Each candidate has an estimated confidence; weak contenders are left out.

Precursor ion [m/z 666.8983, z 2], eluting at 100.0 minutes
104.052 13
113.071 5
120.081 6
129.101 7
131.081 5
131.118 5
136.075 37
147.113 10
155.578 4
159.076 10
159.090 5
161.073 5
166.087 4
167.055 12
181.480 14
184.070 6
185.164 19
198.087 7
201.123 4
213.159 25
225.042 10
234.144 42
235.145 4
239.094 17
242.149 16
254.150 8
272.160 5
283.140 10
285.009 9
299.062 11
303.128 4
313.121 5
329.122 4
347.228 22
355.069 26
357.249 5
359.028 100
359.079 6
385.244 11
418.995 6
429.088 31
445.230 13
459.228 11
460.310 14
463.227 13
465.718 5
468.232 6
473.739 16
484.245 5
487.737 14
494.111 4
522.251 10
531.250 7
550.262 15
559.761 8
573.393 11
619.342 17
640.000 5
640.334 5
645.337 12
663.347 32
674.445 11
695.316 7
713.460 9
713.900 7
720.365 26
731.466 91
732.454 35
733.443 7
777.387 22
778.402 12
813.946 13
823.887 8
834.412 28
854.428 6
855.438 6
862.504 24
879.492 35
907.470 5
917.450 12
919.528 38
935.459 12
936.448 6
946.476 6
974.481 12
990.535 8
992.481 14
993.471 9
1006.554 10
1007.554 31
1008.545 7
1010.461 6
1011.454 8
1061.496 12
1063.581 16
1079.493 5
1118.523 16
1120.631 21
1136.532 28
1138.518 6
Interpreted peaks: 879.492: y8; 1007.554: y9; 213.159: b2; 1120.631: y10; 185.164: a2; 619.342: y6; 147.113: y1; 990.535: y9-NH3; 129.101: y1-H2O; 120.081: immonium F
Best candidate: VLLQFISGSIQK
Reliability: 0.70

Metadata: The material is from Homo sapiens. The study asks which post-translational modifications leucyl-tRNA synthetase (LARS) acquires when cells are stimulated with amino acids, linked to its lysosomal, mTORC1-activating role. FLAG-tagged LARS expressed in HEK293T cells was affinity-purified after 24 h amino acid starvation or after 1 h amino acid restimulation, and the LARS gel band was analysed for phosphorylation. The sample: strain: HEK293T; material: cells; genotype: overexpression of FLAG-tagged LARS; extract: anti-FLAG affinity purification, in-gel digest of LARS band. Cleavage enzyme: trypsin. The data come from Orbitrap Eclipse.